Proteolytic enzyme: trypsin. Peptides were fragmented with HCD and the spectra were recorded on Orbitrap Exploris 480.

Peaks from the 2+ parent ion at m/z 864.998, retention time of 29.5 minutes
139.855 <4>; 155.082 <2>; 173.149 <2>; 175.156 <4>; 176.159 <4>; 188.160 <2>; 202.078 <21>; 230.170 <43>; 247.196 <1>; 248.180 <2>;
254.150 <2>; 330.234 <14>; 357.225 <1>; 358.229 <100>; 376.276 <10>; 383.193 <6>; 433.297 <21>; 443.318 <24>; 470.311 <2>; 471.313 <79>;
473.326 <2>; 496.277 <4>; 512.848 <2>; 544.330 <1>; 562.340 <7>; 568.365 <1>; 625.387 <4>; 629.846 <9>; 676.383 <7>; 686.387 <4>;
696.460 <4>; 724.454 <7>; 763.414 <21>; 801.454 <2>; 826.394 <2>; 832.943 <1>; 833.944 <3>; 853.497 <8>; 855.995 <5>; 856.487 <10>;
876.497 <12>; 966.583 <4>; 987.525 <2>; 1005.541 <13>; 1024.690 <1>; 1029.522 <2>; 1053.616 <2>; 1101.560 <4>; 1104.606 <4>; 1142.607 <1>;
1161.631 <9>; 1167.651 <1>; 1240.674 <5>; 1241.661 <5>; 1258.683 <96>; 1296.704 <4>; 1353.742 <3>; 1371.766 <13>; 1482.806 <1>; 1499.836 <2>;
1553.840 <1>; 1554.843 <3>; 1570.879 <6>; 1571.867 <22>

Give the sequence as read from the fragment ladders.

The uncharged mass of the precursor at m/z 864.998 (2+) is 1727.981 Da.

y-ion ladder, read starting at the C-terminus, from H2O plus a proton (19.018):
y1 376.276: +357.258 = K(+229.16)
y2 433.297: +57.021 = G
y3 562.340: +129.043 = E
y4 676.383: +114.043 = N
y5 763.414: +87.031 = S
y6 876.497: +113.083 = L/I
y7 1005.541: +129.044 = E
y8 1104.606: +99.065 = V
y9 1161.631: +57.025 = G
y10 1258.683: +97.052 = P
y11 1371.766: +113.083 = L/I
Step from the last y ion to MH+: 357.22 = Q with the terminal +229.16

b ladder as read from the N-terminus, with a proton (1.007) as the base:
b1 358.229: +357.222 = Q with the terminal +229.16
b2 471.313: +113.084 = L/I
b3 568.365: +97.052 = P
b4 625.387: +57.022 = G
b5 724.454: +99.067 = V
b6 853.497: +129.043 = E
b7 966.583: +113.086 = L/I
b8 1053.616: +87.033 = S
b9 1167.651: +114.035 = N
b10 1296.704: +129.053 = E
Interval from the last b ion to the full peptide (MH+ less H2O): 414.27 = a gap, perhaps G + K(+229.16)

Peptide: [+229.1629]-QIPGVEISNEGK[+229.1629] | calculated mass: 1727.982 Da. The mass differences alone cannot distinguish L from I.

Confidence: secure, 99%
Interpreted peaks: {"155.082": "internal PG", "230.170": "intact tag", "254.150": "internal PGV", "330.234": "a1", "358.229": "b1", "376.276": "y1", "383.193": "internal PGVE", "433.297": "y2", "443.318": "a2", "471.313": "b2", "496.277": "internal PGVEI", "544.330": "y3-H2O", "562.340": "y3", "568.365": "b3", "625.387": "b4", "629.846": "y10²⁺", "676.383": "y4", "686.387": "y11²⁺", "696.460": "a5", "724.454": "b5", "763.414": "y5", "853.497": "b6", "855.995": "precursor-H2O²⁺", "856.487": "precursor-NH3²⁺", "876.497": "y6", "966.583": "b7", "987.525": "y7-H2O", "1005.541": "y7", "1053.616": "b8", "1104.606": "y8", "1161.631": "y9", "1167.651": "b9", "1240.674": "y10-H2O", "1241.661": "y10-NH3", "1258.683": "y10", "1296.704": "b10", "1371.766": "y11"}